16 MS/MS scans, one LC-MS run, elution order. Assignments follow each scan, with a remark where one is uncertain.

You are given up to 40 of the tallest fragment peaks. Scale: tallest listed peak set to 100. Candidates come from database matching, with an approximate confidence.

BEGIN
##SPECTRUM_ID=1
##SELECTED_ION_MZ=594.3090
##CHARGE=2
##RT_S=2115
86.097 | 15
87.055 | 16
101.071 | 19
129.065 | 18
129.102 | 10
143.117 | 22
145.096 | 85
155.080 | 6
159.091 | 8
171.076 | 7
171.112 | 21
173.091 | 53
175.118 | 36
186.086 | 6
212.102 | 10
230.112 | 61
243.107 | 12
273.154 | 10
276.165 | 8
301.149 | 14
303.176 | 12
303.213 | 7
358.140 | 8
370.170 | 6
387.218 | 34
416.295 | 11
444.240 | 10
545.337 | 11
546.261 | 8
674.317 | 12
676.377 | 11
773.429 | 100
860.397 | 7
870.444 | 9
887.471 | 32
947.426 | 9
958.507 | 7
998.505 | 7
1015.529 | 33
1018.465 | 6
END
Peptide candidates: {"TAGANPMEIKR": "99%"}
PTMs: none; Chemical formula: C49H86N16O16S; Calculated mass: 1186.6128 Da; Bond coverage: 9 of 10; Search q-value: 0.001; Source protein: Chaperonin GroEL (groEL, A0A0K2G9S5); Residues the ladder does not order: T1-A2
Assigned peaks:
86.097: imm L/I
87.055: imm N
101.071: internal-AG-CO
129.065: internal-AG
145.096: a_2
155.080: b_2-H2O
173.091: b_2
175.118: y_1
186.086: internal-AN
212.102: b_3-H2O
230.112: b_3
243.107: internal-GAN
273.154: a_4
301.149: b_4
303.213: y_2
358.140: internal-PME
387.218: y_6++
416.295: y_3
444.240: y_7++
545.337: y_4
676.377: y_5
773.429: y_6
870.444: y_7-NH3
887.471: y_7
958.507: y_8
998.505: y_9-NH3
1015.529: y_9

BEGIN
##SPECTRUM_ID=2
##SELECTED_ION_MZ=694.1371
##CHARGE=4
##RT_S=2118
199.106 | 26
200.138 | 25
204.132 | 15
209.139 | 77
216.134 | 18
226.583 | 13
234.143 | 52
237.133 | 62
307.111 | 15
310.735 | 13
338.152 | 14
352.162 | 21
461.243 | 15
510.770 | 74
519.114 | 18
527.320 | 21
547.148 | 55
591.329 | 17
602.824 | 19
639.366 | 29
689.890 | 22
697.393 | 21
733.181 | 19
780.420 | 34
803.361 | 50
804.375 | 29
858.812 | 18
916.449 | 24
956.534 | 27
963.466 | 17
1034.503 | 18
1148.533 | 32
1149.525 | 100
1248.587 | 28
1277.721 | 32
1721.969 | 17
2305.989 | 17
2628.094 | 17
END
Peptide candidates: {"TPAKGEPVKTEAALTPTPRPTTPPVSK with an M+2 precursor": "60%", "anything else": "40%"}
Assigned peaks:
199.106: b_2
216.134: y_2-H2O
234.143: y_2
527.320: y_5
639.366: y_12++
689.890: y_13++
697.393: b_14++
780.420: b_8
1277.721: y_12

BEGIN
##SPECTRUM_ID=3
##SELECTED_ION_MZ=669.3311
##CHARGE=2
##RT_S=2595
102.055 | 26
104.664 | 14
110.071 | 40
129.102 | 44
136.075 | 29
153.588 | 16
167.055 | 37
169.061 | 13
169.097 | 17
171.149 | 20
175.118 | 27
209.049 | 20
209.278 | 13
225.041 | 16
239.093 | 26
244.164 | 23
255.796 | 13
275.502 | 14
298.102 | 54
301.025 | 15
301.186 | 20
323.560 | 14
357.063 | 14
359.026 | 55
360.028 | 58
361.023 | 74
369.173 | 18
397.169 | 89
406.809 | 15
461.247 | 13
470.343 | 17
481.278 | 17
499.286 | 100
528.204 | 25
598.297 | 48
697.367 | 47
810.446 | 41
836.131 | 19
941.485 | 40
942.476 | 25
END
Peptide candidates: {"AN[-17.0265]EVMLVHTQGR": "75%", "anything else": "25%"}
Assigned peaks:
102.055: imm E
110.071: imm H
169.061: b_2
175.118: y_1
298.102: b_3
369.173: a_4
397.169: b_4
461.247: y_4
528.204: b_5
598.297: y_5
697.367: y_6
810.446: y_7
941.485: y_8

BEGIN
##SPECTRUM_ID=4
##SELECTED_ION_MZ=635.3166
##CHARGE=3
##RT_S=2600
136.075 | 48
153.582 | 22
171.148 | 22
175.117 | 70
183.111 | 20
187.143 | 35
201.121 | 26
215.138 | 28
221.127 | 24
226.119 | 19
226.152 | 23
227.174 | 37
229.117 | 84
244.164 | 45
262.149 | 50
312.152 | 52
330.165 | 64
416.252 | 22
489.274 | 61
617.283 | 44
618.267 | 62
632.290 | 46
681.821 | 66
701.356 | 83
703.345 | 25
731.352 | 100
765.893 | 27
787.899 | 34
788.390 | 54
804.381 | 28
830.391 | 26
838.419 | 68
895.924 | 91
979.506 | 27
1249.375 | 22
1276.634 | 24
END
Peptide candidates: no reliable match

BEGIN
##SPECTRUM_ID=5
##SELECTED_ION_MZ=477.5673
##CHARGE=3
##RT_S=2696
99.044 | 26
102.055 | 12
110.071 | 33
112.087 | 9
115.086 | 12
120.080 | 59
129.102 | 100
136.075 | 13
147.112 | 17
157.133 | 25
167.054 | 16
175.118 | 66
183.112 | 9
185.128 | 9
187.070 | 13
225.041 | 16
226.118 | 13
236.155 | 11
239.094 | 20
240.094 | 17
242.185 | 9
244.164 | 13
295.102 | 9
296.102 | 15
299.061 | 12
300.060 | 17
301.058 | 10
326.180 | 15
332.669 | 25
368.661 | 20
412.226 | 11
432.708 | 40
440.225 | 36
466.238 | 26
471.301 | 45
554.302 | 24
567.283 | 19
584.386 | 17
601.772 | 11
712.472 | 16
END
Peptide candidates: {"ALVEGIDKTGFSR + a calcium ion in place of two protons (+37.947 Da) (site open)": "40%", "anything else": "60%"}
Assigned peaks:
102.055: imm E
112.087: imm R-NH3
120.080: imm F
157.133: a_2
175.118: y_1
185.128: b_2
432.708: b_8++
466.238: y_4
567.283: y_5

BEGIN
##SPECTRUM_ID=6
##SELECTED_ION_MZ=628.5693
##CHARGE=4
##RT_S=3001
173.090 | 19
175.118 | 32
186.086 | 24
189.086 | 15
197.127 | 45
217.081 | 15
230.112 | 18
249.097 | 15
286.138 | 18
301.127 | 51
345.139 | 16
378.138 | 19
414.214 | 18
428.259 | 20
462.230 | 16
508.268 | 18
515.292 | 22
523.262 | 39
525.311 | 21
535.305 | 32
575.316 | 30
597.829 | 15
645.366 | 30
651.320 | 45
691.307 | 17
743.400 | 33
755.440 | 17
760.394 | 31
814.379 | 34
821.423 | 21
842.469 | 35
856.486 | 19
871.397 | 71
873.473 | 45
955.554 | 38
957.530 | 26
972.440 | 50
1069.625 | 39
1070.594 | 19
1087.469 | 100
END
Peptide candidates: {"AEC[+57.0215]EKDKQEVVAAGGLHILGTER with an M+1 precursor": "60%", "anything else": "40%"}
Assigned peaks:
173.090: a_2
175.118: y_1
462.230: y_4
575.316: y_5
597.829: y_12++

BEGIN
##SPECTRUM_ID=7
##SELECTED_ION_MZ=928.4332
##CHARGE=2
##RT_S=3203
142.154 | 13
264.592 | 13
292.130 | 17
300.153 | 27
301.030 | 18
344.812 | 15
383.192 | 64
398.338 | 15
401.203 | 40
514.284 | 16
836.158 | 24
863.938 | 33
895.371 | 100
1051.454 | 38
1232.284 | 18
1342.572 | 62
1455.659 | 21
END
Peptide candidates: {"ADITIYQK[+27.9949]PTC[+57.0215]TTC[+57.0215]R": "40%", "anything else": "60%"}
Assigned peaks:
292.130: internal-YQ
300.153: b_3
383.192: b_4-H2O
401.203: b_4
514.284: b_5
895.371: y_7
1051.454: y_8
1342.572: y_10
1455.659: y_11

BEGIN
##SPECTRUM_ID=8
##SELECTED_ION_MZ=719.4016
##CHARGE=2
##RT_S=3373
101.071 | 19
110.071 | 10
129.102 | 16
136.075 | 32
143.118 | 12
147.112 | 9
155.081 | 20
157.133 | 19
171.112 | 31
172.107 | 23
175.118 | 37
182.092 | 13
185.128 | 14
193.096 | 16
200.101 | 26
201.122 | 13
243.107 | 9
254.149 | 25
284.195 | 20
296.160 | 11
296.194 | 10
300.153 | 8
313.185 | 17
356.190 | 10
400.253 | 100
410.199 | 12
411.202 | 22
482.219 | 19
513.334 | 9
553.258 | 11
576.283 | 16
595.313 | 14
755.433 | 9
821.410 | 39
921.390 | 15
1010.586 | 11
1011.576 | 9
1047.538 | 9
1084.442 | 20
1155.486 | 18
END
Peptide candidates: {"QALDAAINQLPK[+27.9949]K": "90%"}
PTMs: formylation on K12; Chemical formula: C63H108N18O20; Calculated mass: 1436.7987 Da; Bond coverage: 7 of 12; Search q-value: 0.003; Source protein: Putative RNA polymerase sigma-E factor (Sigma-24) (NITMOv2_4588, A0A0K2GJ48); Residues the ladder does not order: Q1-A2, A5-I7, N8-Q9, P11-K12
Assigned peaks:
101.071: a_1
129.102: y_1-H2O
147.112: y_1
172.107: a_2
182.092: b_2-H2O
200.101: b_2
296.160: b_3-NH3
300.153: internal-ALD
313.185: b_3
356.190: internal-INQ
400.253: y_3
410.199: b_4-H2O
482.219: b_5-NH3
513.334: y_4
553.258: b_6-NH3
755.433: y_6
1010.586: y_9

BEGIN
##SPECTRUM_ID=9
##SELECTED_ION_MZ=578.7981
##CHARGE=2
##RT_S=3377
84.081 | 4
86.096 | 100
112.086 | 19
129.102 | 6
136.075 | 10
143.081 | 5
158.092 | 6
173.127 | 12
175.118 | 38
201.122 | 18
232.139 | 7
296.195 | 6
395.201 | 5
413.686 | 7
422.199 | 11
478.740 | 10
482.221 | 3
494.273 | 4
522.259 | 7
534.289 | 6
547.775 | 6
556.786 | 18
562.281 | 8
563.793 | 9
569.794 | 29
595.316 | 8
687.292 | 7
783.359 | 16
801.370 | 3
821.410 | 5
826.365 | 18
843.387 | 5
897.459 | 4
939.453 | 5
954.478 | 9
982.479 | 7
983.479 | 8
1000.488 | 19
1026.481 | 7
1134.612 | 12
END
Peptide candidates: {"LSLPETVYGR + a sodium ion in place of a proton (+21.982 Da) (site open)": "90%"}
Source protein: Uncharacterized protein (NITMOv2_1768, A0A0K2GB67)
Assigned peaks:
86.096: imm L/I
112.086: imm R-NH3
136.075: imm Y
158.092: y_1-NH3
173.127: a_2
175.118: y_1
201.122: b_2
232.139: y_2
296.195: b_3-H2O
395.201: y_3
413.686: y_7-NH3++
422.199: y_7++
478.740: y_8++
494.273: y_4
522.259: y_9++
534.289: a_5
562.281: b_5
569.794: precursor-H2O++
595.316: y_5
826.365: y_7-NH3
843.387: y_7
939.453: y_8-NH3
954.478: a_9
982.479: b_9
1026.481: y_9-NH3

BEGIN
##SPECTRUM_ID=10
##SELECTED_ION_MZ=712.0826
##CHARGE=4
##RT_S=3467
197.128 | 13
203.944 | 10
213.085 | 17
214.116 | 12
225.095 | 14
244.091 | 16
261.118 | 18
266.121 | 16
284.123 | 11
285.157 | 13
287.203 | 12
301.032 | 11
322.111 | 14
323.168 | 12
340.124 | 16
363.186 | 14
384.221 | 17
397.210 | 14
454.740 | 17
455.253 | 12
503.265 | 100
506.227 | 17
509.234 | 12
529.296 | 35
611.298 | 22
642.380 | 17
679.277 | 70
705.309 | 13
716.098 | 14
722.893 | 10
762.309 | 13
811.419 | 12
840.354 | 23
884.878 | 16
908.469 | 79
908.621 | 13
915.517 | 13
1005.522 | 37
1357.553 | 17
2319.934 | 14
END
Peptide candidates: {"DSHQGYEFQHQPVGSAAPPTVTFSEK with an M+1 precursor": "90%"}
PTMs: none; Chemical formula: C126H182N34O42; Calculated mass: 2843.3151 Da; Bond coverage: 8 of 25; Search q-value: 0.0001; Source protein: Uncharacterized protein (NITMOv2_3574, A0A0K2GGA4); Residues the ladder does not order: D1-H3, Q4-Q11, P12-A16, T20-V21, T22-F23, S24-K26
Assigned peaks:
197.128: internal-PV
266.121: internal-HQ
322.111: b_3-H2O
340.124: b_3
363.186: y_3
397.210: y_7-H2O++
454.740: y_8++
503.265: y_9++
611.298: y_5
679.277: b_11++
811.419: y_7
840.354: b_15-H2O++
884.878: b_16++
908.469: y_8
1005.522: y_9
1357.553: b_11

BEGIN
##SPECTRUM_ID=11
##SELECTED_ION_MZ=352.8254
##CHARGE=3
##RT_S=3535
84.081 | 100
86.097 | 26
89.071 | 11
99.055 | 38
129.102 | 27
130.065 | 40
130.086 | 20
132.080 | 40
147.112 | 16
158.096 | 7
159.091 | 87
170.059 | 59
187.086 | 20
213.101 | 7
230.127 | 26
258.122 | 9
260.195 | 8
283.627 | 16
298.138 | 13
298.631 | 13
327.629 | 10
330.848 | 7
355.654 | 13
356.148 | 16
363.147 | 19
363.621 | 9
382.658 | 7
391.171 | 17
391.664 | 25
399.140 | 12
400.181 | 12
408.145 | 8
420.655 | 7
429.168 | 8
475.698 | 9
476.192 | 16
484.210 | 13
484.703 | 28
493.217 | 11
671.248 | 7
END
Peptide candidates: {"AWADSLDLK, carrying a calcium ion in place of two protons (+37.947 Da) at an undetermined site": "90%"}
Source protein: Peroxiredoxin (bcp2, A0A0K2GIB3)
Assigned peaks:
84.081: imm K-NH3
86.097: imm L/I
129.102: y_1-H2O
130.086: y_1-NH3
147.112: y_1
159.091: imm W
230.127: a_2
258.122: b_2
260.195: y_2
298.138: y_5-H2O++
298.631: y_5-NH3++
355.654: y_6-H2O++
356.148: y_6-NH3++
391.171: y_7-H2O++
391.664: y_7-NH3++
400.181: y_7++
484.210: y_8-H2O++
484.703: y_8-NH3++
493.217: y_8++

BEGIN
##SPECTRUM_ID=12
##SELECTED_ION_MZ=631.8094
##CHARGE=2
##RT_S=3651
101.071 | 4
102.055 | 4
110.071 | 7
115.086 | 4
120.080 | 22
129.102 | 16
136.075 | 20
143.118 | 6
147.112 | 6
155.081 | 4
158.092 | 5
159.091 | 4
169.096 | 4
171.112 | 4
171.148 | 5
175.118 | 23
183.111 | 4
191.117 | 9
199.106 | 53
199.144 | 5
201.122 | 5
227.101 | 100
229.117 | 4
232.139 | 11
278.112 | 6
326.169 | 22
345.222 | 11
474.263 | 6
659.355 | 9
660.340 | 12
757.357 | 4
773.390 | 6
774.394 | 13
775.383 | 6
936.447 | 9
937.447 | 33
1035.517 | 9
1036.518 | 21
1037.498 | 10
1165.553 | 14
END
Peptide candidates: {"PEVYNWQ[+0.9840]LGR": "95%"}
PTMs: deamidation on Q7; Chemical formula: C58H83N15O17; Calculated mass: 1261.6091 Da; Bond coverage: 8 of 9; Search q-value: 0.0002; Residues the ladder does not order: Y4-N5
Assigned peaks:
102.055: imm E
136.075: imm Y
143.118: internal-LG-CO
158.092: y_1-NH3
159.091: imm W
171.112: internal-LG
175.118: y_1
199.106: a_2
201.122: internal-EV-CO
227.101: b_2
229.117: internal-EV
232.139: y_2
278.112: internal-YN
326.169: b_3
345.222: y_3
474.263: y_4
660.340: y_5
757.357: y_6-NH3
937.447: y_7
1036.518: y_8
1165.553: y_9

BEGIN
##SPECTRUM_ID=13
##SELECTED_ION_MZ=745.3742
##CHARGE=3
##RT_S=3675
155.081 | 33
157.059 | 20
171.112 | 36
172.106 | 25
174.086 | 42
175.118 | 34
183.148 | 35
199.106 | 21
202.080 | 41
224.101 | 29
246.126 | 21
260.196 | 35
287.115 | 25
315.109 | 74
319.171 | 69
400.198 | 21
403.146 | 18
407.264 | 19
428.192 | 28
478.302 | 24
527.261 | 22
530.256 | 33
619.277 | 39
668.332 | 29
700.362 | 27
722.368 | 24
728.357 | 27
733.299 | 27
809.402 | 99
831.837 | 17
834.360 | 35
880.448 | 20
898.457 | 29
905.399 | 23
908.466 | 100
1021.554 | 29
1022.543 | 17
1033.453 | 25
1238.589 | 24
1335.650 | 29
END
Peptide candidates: {"GIKQEGSPTPGC[+57.0215]IVSEDAFIK with an M+1 precursor": "99%"}
PTMs: carbamidomethylation on C12; Chemical formula: C97H157N25O33S; Calculated mass: 2232.1096 Da; Bond coverage: 11 of 20; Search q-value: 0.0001; Source protein: HEAT repeat domain-containing protein (NITMOv2_4500, A0A0K2GJ22); Residues the ladder does not order: G1-I2, K3-S7, P8-T9, G11-C12, E16-D17, I20-K21
Assigned peaks:
171.112: b_2
260.196: y_2
315.109: internal-PGC[+57.0215]
403.146: internal-SEDA
407.264: y_3
428.192: internal-PGC[+57.0215]I
478.302: y_4
527.261: internal-PGC[+57.0215]IV
668.332: y_12++
700.362: b_7
722.368: y_6
809.402: y_7
880.448: b_9-H2O
898.457: b_9
908.466: y_8
1021.554: y_9
1238.589: y_11
1335.650: y_12

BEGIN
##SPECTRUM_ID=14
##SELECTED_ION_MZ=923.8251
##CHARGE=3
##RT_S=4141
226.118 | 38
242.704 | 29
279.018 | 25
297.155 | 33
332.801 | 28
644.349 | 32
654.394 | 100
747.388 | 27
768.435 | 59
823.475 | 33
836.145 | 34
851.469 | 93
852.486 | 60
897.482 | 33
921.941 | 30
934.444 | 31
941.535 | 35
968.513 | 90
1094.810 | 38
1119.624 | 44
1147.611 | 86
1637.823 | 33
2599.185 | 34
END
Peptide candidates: {"ADRPAVAAVPAGAPAAAETIAENPTPAIR with an M+1 precursor": "60%", "anything else": "40%"}
Assigned peaks:
226.118: internal-PAG
297.155: b_6-NH3++
654.394: y_6
768.435: y_7
823.475: a_9
851.469: b_9
897.482: y_8
968.513: y_9
1119.624: a_13
1147.611: b_13

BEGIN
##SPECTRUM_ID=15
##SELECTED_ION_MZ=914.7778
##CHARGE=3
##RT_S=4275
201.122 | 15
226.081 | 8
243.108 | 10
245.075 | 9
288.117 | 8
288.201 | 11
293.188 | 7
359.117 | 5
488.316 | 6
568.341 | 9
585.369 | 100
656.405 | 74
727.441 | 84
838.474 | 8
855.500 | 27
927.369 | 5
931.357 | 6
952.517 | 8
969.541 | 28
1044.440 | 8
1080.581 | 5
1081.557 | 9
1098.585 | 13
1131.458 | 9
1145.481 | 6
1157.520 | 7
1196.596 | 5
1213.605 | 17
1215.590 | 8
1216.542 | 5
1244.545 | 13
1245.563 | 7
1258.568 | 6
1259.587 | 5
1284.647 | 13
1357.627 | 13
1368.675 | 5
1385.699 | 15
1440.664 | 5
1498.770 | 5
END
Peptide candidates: {"VTNN[+0.9840]SSGEHGFLLTADENQAAPTVLR": "50%", "VTN[+0.9840]NSSGEHGFLLTADENQAAPTVLR": "40%"}
Source protein: EfeO-type cupredoxin-like domain-containing protein (NITMOv2_4492, A0A0K2GIV1)
Assigned peaks under the best match:
201.122: b_2
243.108: internal-NQ
245.075: internal-DE
288.117: internal-TAD
288.201: y_2
293.188: y_5++
359.117: internal-DEN
488.316: y_4
568.341: y_5-NH3
585.369: y_5
656.405: y_6
727.441: y_7
838.474: y_8-NH3
855.500: y_8
927.369: b_9
952.517: y_9-NH3
969.541: y_9
1080.581: y_10-H2O
1081.557: y_10-NH3
1098.585: y_10
1131.458: b_11
1213.605: y_11
1244.545: b_12
1284.647: y_12
1357.627: b_13
1368.675: y_13-NH3
1385.699: y_13
1440.664: b_14-H2O
1498.770: y_14

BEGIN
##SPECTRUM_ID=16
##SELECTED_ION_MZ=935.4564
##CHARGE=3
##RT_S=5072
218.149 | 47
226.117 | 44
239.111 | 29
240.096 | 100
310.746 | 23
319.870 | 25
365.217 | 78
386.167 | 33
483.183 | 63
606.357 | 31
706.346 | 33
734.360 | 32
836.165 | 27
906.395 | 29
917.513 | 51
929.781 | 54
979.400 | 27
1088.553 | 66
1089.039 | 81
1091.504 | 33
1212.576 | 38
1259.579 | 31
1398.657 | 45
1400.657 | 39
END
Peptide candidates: {"QQEDKPAGPASALLADGSEPVDQIFAK + a sodium ion in place of a proton (+21.982 Da) (site open)": "40%", "anything else": "60%"}
Assigned peaks:
218.149: y_2
226.117: internal-PAG
239.111: b_2-H2O
240.096: b_2-NH3
365.217: y_3
386.167: b_3
483.183: b_4-H2O
606.357: y_5
917.513: y_8
929.781: precursor-NH3+++
1088.553: y_22++
1091.504: b_11-H2O
1212.576: y_11
1398.657: y_13

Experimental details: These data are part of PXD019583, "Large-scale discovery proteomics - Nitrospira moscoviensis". Source species: Nitrospira moscoviensis. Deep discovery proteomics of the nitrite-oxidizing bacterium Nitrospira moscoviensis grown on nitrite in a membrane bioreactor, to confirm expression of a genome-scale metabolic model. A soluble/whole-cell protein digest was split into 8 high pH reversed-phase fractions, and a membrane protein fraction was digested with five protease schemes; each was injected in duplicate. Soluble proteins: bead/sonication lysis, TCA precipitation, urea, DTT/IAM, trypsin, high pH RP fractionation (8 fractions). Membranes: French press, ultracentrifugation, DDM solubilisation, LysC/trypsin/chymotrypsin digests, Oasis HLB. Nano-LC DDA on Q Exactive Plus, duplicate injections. Recorded for this sample: run type: fraction series; strain: M-1; genome: NZ_CP011801.1; material: cells; medium: NOB mineral salts medium with nitrite; setting: membrane bioreactor, steady state; extract: soluble protein fraction, high pH reversed-phase fractionated; fraction: high pH fraction 4. The proteins were cleaved with trypsin.